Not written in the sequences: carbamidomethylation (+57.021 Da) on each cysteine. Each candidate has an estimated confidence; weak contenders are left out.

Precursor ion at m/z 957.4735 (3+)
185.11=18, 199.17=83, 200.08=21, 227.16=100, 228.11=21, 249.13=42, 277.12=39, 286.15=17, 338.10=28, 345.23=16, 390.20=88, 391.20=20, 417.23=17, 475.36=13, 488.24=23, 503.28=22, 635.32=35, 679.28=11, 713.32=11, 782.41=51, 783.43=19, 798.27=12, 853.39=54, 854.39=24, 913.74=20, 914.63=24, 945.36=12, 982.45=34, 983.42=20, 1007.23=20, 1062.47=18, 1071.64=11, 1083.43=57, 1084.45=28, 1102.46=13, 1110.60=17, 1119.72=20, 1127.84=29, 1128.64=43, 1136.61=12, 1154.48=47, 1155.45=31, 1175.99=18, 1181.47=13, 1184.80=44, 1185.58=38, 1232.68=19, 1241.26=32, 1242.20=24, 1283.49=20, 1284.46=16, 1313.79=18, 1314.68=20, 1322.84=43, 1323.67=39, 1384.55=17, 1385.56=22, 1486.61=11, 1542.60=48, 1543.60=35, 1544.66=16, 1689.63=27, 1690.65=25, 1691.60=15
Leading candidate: ILYLLNQGEHFGTTEATEAFFAMTR(+10.01)
P(correct): 99%
Modified residues: a heavy SILAC label on R25; Chemical formula: C124[13C]6H194N28[15N]4O39S; Monoisotopic mass: 2869.3984 Da; Share of listed intensity explained: 72%; Taxon: Homo sapiens; Observed mass: 2869.399 Da; Order not shown by the fragments: N6-Q7, G8-H10
Annotation:
185.11=18 = y1, 199.17=83 = a2, 200.08=21 = ?, 227.16=100 = b2, 228.11=21 = ?, 249.13=42 = ?, 277.12=39 = ?, 286.15=17 = y2, 338.10=28 = ?, 345.23=16 = ?, 390.20=88 = b3, 391.20=20 = b3 13C, 417.23=17 = y3, 475.36=13 = ?, 488.24=23 = y4, 503.28=22 = b4, 635.32=35 = y5, 679.28=11 = ?, 713.32=11 = b6-NH3, 782.41=51 = y6, 783.43=19 = y6 13C, 798.27=12 = ?, 853.39=54 = y7, 854.39=24 = y7 13C, 913.74=20 = y16^2 or y24-H2O^3, 914.63=24 = ?, 945.36=12 = b17^2, 982.45=34 = y8, 983.42=20 = y8 13C, 1007.23=20 = y18^2, 1062.47=18 = y19-NH3^2 or y19-H2O^2, 1071.64=11 = ?, 1083.43=57 = y9, 1084.45=28 = y9 13C, 1102.46=13 = ?, 1110.60=17 = ?, 1119.72=20 = ?, 1127.84=29 = y20^2, 1128.64=43 = ?, 1136.61=12 = ?, 1154.48=47 = y10, 1155.45=31 = y10 13C, 1175.99=18 = y21-NH3^2 or y21-H2O^2, 1181.47=13 = b10, 1184.80=44 = y21^2, 1185.58=38 = ?, 1232.68=19 = ?, 1241.26=32 = y22^2, 1242.20=24 = ?, 1283.49=20 = y11, 1284.46=16 = y11 13C, 1313.79=18 = y23-H2O^2, 1314.68=20 = ?, 1322.84=43 = y23^2, 1323.67=39 = ?, 1384.55=17 = y12, 1385.56=22 = b12, 1486.61=11 = b13, 1542.60=48 = y14, 1543.60=35 = y14 13C, 1544.66=16 = ?, 1689.63=27 = y15, 1690.65=25 = y15 13C, 1691.60=15 = ?

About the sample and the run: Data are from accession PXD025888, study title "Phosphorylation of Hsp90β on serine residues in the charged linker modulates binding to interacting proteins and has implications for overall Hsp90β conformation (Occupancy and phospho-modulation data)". Taxonomy: Homo sapiens. Recorded on Orbitrap Fusion. The fragment scans are low resolution (about ±0.5 m/z).